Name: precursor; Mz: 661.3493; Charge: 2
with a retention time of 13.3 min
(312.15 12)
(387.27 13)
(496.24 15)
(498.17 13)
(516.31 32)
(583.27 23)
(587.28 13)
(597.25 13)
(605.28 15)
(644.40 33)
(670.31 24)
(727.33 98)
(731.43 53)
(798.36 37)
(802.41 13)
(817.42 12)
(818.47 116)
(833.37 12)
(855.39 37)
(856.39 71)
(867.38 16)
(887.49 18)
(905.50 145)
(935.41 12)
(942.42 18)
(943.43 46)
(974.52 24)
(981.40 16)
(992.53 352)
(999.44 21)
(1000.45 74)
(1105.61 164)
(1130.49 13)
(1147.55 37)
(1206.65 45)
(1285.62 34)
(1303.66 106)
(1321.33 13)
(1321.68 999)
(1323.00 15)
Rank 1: DTISSSSKEVLR (very strong, 99%)
PTMs: none; Precursor mass error: -3.4 ppm; Intensity explained: 73%; Backbone bonds with an ion: 10 of 11; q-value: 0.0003; From protein: DnaJ homolog subfamily B member 4 (DNAJB4, Q9UDY4); Protein's organism: Homo sapiens; Residues whose order the peaks leave open: V10-L11
Peaks accounted for: 387.27 (y3); 516.31 (y4); 644.40 (y5); 731.43 (y6); 818.47 (y7); 905.50 (y8); 992.53 (y9); 1105.61 (y10); 1206.65 (y11); 935.41 (b9); 1147.55 (b11); 887.49 (y8-H2O); 974.52 (y9-H2O); 312.15 (b3-H2O); 1321.68 (parent)

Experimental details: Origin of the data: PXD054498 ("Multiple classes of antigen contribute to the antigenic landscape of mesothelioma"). Sampled organism(s): Homo sapiens. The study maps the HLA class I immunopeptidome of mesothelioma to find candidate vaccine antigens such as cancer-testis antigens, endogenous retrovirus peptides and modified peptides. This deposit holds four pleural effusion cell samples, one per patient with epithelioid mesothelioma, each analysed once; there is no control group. Sample conditions: material: pleural effusion cells; clinical group: epithelioid malignant pleural mesothelioma; extract: HLA class I peptides (W6/32 immunoprecipitation). Measurement was carried out with no protease digestion. The mass spectrometer used for acquisition was Bruker Daltonics timsTOF series.